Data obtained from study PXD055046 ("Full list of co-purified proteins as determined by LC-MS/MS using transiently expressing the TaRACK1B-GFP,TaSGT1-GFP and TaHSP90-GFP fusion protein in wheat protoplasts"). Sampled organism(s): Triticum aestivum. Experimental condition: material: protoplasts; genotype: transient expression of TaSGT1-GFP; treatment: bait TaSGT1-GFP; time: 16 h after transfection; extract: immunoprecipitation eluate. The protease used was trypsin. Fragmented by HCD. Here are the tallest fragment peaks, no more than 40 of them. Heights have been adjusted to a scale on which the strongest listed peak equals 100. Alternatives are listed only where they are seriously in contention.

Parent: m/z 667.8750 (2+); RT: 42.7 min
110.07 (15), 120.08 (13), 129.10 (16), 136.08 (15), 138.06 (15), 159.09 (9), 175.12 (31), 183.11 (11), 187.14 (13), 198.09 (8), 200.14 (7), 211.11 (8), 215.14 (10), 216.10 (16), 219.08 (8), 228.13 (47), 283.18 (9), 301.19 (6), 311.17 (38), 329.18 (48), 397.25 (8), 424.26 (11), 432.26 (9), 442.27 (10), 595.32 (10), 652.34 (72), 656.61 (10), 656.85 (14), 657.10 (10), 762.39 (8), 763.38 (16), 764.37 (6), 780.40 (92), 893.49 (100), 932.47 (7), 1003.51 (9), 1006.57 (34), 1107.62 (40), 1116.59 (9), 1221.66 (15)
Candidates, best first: {"INTLLQGYSGIR": "99%"}
Mods: none | Formula: C59H99N17O18 | Mass error: +0.0 ppm | Share of listed intensity explained: 80% | Backbone bonds with an ion: 9 of 11 | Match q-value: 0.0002 | Observed mass: 1333.735 Da
Assigned peaks: 175.12 y1 | 432.26 y4 | 595.32 y5 | 652.34 y6 | 780.40 y7 | 893.49 y8 | 1006.57 y9 | 1107.62 y10 | 1221.66 y11 | 228.13 b2 | 329.18 b3 | 442.27 b4 | 762.39 y7-H2O | 763.38 y7-NH3 | 211.11 b2-NH3 | 311.17 b3-H2O | 424.26 b4-H2O | 200.14 a2 | 301.19 a3 | 187.14 int. TL-CO | 198.09 int. NT-H2O | 215.14 int. TL | 216.10 int. NT | 136.08 imm Y